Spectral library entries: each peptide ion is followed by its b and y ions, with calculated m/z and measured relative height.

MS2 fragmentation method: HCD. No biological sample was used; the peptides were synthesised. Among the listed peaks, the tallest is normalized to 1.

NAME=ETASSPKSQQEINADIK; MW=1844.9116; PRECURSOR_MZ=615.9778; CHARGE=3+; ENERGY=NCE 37
| m/z (Th) | rel. int. | assignment |
| ----- | ----- | ----- |
| 147.113 | 0.55 | y(1) |
| 231.098 | 0.16 | b(2) |
| 260.197 | 1.00 | y(2) |
| 375.224 | 0.20 | y(3) |
| 446.261 | 0.20 | y(4) |
| 560.304 | 0.51 | y(5) |
| 637.341 | 0.15 | y(11) 2+ |
| 673.388 | 0.40 | y(6) |
| 685.867 | 0.48 | y(12) 2+ |
| 729.383 | 0.13 | y(13) 2+ |
| 772.899 | 0.06 | y(14) 2+ |
| 802.430 | 0.28 | y(7) |
| 808.418 | 0.09 | y(15) 2+ |
| 858.942 | 0.02 | y(16) 2+ |
| 916.437 | 0.03 | b(9) |
| 930.489 | 0.16 | y(8) |
| 1058.548 | 0.07 | y(9) |
| 1145.580 | 0.43 | y(10) |
| 1273.675 | 0.07 | y(11) |
| 1286.622 | 0.02 | b(12) |
| 1370.727 | 0.03 | y(12) |

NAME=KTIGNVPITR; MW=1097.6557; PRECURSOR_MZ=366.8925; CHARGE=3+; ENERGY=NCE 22
| m/z (Th) | rel. int. | assignment |
| ----- | ----- | ----- |
| 175.119 | 0.02 | y(1) |
| 243.655 | 0.59 | y(4) 2+ |
| 257.653 | 0.01 | b(5) 2+ |
| 276.167 | 0.08 | y(2) |
| 293.190 | 0.07 | y(5) 2+ |
| 343.234 | 0.02 | b(3) |
| 389.251 | 0.15 | y(3) |
| 400.255 | 0.03 | b(4) |
| 486.303 | 1.00 | y(4) |
| 514.298 | 0.33 | b(5) |
| 585.372 | 0.02 | y(5) |
| 613.367 | 0.11 | b(6) |

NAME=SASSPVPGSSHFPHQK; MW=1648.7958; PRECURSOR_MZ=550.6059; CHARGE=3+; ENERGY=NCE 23
| m/z (Th) | rel. int. | assignment |
| ----- | ----- | ----- |
| 159.076 | 0.36 | b(2) |
| 246.108 | 0.09 | b(3) |
| 275.171 | 0.01 | y(2) |
| 333.140 | 0.04 | b(4) |
| 509.283 | 0.04 | y(4) |
| 561.278 | 0.63 | y(10) 2+ |
| 610.812 | 0.05 | y(11) 2+ |
| 656.352 | 0.01 | y(5) |
| 659.339 | 0.88 | y(12) 2+ |
| 702.855 | 0.28 | y(13) 2+ |
| 746.371 | 1.00 | y(14) 2+ |
| 781.889 | 0.02 | y(15) 2+ |
| 1121.549 | 0.10 | y(10) |

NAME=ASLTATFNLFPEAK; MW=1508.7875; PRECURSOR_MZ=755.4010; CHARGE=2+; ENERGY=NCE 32
| m/z (Th) | rel. int. | assignment |
| ----- | ----- | ----- |
| 147.113 | 0.04 | y(1) |
| 159.076 | 0.05 | b(2) |
| 218.150 | 0.20 | y(2) |
| 272.160 | 0.03 | b(3) |
| 347.193 | 0.03 | y(3) |
| 373.208 | 0.09 | b(4) |
| 444.245 | 1.00 | y(4) |
| 545.293 | 0.01 | b(6) |
| 591.314 | 0.24 | y(5) |
| 704.398 | 0.08 | y(6) |
| 818.441 | 0.14 | y(7) |
| 919.488 | 0.02 | b(9) |
| 965.509 | 0.16 | y(8) |
| 1066.557 | 0.22 | y(9) |
| 1137.594 | 0.17 | y(10) |
| 1238.642 | 0.12 | y(11) |

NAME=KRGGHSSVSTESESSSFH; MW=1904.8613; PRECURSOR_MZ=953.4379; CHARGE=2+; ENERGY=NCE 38
| m/z (Th) | rel. int. | assignment |
| ----- | ----- | ----- |
| 156.077 | 1.00 | y(1) |
| 285.203 | 0.03 | b(2) |
| 303.145 | 0.17 | y(2) |
| 390.177 | 0.07 | y(3) |
| 399.246 | 0.02 | b(4) |
| 448.738 | 0.02 | b(9) 2+ |
| 477.209 | 0.05 | y(4) |
| 499.262 | 0.02 | b(10) 2+ |
| 536.305 | 0.04 | b(5) |
| 563.784 | 0.02 | b(11) 2+ |
| 564.241 | 0.06 | y(5) |
| 607.300 | 0.06 | b(12) 2+ |
| 710.369 | 0.02 | b(7) |
| 715.337 | 0.04 | b(14) 2+ |
| 780.316 | 0.02 | y(7) |
| 809.438 | 0.05 | b(8) |
| 896.470 | 0.03 | b(9) |
| 909.358 | 0.02 | y(8) |
| 1097.438 | 0.02 | y(10) |
| 1126.560 | 0.06 | b(11) |
| 1213.592 | 0.02 | b(12) |
| 1342.635 | 0.05 | b(13) |
| 1429.667 | 0.02 | b(14) |
| 1603.731 | 0.02 | b(16) |

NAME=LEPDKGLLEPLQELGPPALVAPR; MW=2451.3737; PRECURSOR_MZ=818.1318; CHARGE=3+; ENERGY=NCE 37
| m/z (Th) | rel. int. | assignment |
| ----- | ----- | ----- |
| 175.119 | 0.07 | y(1) |
| 243.134 | 0.33 | b(2) |
| 272.172 | 0.16 | y(2) |
| 343.209 | 0.21 | y(3) |
| 362.229 | 0.15 | y(7) 2+ |
| 377.211 | 0.02 | b(7) 2+ |
| 410.756 | 0.41 | y(8) 2+ |
| 442.277 | 0.12 | y(4) |
| 546.800 | 0.05 | b(10) 2+ |
| 555.361 | 0.13 | y(5) |
| 583.309 | 0.02 | b(5) |
| 626.398 | 0.14 | y(6) |
| 640.330 | 0.06 | b(6) |
| 723.451 | 0.39 | y(7) |
| 753.414 | 0.49 | b(7) |
| 820.504 | 0.77 | y(8) |
| 866.498 | 0.05 | b(8) |
| 877.525 | 1.00 | y(9) |
| 935.543 | 0.02 | y(18) 2+ |
| 990.609 | 0.25 | y(10) |
| 995.541 | 0.10 | b(9) |
| 1092.594 | 0.04 | b(10) |
| 1119.652 | 0.15 | y(11) |
| 1205.678 | 0.03 | b(11) |
| 1247.711 | 0.05 | y(12) |
| 1333.736 | 0.01 | b(12) |
| 1457.848 | 0.03 | y(14) |

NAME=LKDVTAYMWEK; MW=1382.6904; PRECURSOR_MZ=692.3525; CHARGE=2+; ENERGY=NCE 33
| m/z (Th) | rel. int. | assignment |
| ----- | ----- | ----- |
| 147.113 | 0.18 | y(1) |
| 242.186 | 0.31 | b(2) |
| 276.155 | 0.18 | y(2) |
| 357.213 | 0.31 | b(3) |
| 456.282 | 0.07 | b(4) |
| 462.235 | 0.43 | y(3) |
| 557.329 | 0.02 | b(5) |
| 593.275 | 0.26 | y(4) |
| 628.366 | 0.02 | b(6) |
| 635.810 | 0.38 | y(10) 2+ |
| 756.339 | 0.24 | y(5) |
| 791.430 | 0.03 | b(7) |
| 827.376 | 0.27 | y(6) |
| 922.470 | 0.04 | b(8) |
| 928.423 | 0.56 | y(7) |
| 1027.492 | 0.27 | y(8) |
| 1108.550 | 0.02 | b(9) |
| 1142.519 | 1.00 | y(9) |
| 1270.614 | 0.03 | y(10) |

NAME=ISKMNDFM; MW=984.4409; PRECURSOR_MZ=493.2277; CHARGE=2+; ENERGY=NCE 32
| m/z (Th) | rel. int. | assignment |
| ----- | ----- | ----- |
| 150.058 | 1.00 | y(1) |
| 201.123 | 0.41 | b(2) |
| 297.127 | 0.23 | y(2) |
| 329.218 | 0.06 | b(3) |
| 345.168 | 0.13 | b(6) 2+ |
| 393.170 | 0.02 | y(6) 2+ |
| 460.259 | 0.18 | b(4) |
| 526.197 | 0.03 | y(4) |
| 574.302 | 0.10 | b(5) |
| 657.237 | 0.04 | y(5) |
| 689.329 | 0.66 | b(6) |
| 785.332 | 0.63 | y(6) |
| 836.397 | 0.08 | b(7) |
| 872.364 | 0.65 | y(7) |

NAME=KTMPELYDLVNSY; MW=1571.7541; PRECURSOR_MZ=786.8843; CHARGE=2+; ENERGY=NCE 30
| m/z (Th) | rel. int. | assignment |
| ----- | ----- | ----- |
| 182.081 | 0.41 | y(1) |
| 230.150 | 0.05 | b(2) |
| 269.113 | 1.00 | y(2) |
| 361.190 | 0.27 | b(3) |
| 383.156 | 0.37 | y(3) |
| 458.243 | 0.02 | b(4) |
| 482.225 | 0.06 | y(4) |
| 489.734 | 0.12 | b(8) 2+ |
| 546.276 | 0.09 | b(9) 2+ |
| 587.286 | 0.14 | b(5) |
| 595.309 | 0.03 | y(5) |
| 595.810 | 0.06 | b(10) 2+ |
| 652.831 | 0.04 | b(11) 2+ |
| 696.347 | 0.20 | b(12) 2+ |
| 700.370 | 0.29 | b(6) |
| 863.433 | 0.26 | b(7) |
| 978.460 | 0.59 | b(8) |
| 1091.544 | 0.75 | b(9) |
| 1190.613 | 0.69 | b(10) |
| 1212.578 | 0.05 | y(10) |
| 1304.656 | 0.16 | b(11) |

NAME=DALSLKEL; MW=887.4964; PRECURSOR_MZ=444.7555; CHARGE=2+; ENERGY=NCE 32
| m/z (Th) | rel. int. | assignment |
| ----- | ----- | ----- |
| 132.102 | 0.22 | y(1) |
| 187.071 | 1.00 | b(2) |
| 261.145 | 0.03 | y(2) |
| 300.155 | 0.17 | b(3) |
| 351.723 | 0.07 | y(6) 2+ |
| 387.187 | 0.09 | b(4) |
| 389.239 | 0.90 | y(3) |
| 502.324 | 0.33 | y(4) |
| 589.356 | 0.97 | y(5) |
| 702.440 | 0.29 | y(6) |
| 757.409 | 0.12 | b(7) |